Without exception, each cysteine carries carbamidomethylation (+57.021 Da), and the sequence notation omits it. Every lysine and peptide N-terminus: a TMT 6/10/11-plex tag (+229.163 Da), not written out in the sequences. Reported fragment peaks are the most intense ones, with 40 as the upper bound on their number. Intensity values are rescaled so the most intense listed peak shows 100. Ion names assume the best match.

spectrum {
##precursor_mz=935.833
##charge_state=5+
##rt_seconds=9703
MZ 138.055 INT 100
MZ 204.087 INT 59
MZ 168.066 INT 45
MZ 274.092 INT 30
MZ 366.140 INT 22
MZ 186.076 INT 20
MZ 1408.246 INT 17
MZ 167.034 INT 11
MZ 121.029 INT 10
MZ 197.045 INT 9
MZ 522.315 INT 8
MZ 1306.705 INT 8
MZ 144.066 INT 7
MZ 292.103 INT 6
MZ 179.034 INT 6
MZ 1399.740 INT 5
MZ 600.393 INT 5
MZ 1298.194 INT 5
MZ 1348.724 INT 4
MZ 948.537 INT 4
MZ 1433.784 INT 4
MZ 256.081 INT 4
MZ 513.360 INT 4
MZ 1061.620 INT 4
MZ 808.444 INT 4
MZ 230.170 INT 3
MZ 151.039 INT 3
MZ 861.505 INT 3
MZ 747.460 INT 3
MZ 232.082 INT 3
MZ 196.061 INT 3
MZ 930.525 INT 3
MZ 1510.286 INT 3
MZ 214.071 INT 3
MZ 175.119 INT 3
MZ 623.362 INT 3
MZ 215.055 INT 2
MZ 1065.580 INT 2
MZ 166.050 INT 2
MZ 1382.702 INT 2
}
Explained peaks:
138.055	ox HexNAc fragment
144.066	ox HexNAc fragment
168.066	ox HexNAc-2H2O
175.119	y1
186.076	ox HexNAc-H2O
204.087	ox HexNAc
230.170	tag ion
366.140	ox HexHexNAc
513.360	b3
522.315	y4
600.393	b4
623.362	y5
747.460	b5
808.444	y7
861.505	b6
930.525	b7-H2O
948.537	b7
1061.620	b8
1065.580	y10
1306.705	Y0^2
1408.246	Y1^2
1433.784	b12
Call: LGLSFNSISAVDNGSLANTPHLR with an N-glycan of about 2061 Da, composition not settled, taking the precursor as the M+2 isotope peak
Posterior probability: 90%

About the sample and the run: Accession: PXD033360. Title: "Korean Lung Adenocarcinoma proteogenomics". The origin of the sample is Homo sapiens. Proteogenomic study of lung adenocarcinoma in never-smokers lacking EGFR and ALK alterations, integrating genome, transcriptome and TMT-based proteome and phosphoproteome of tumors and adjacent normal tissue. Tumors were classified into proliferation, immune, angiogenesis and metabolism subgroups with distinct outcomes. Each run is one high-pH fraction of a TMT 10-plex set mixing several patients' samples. Experimental condition: material: lung tissue; clinical group: never-smoker lung adenocarcinoma without EGFR or ALK alteration; extract: tryptic peptides, high-pH reversed-phase fraction, global proteome; fraction: 7. Peptides were produced with trypsin as the protease. The peptide ions were fragmented by HCD; the mass spectrometer was Q Exactive.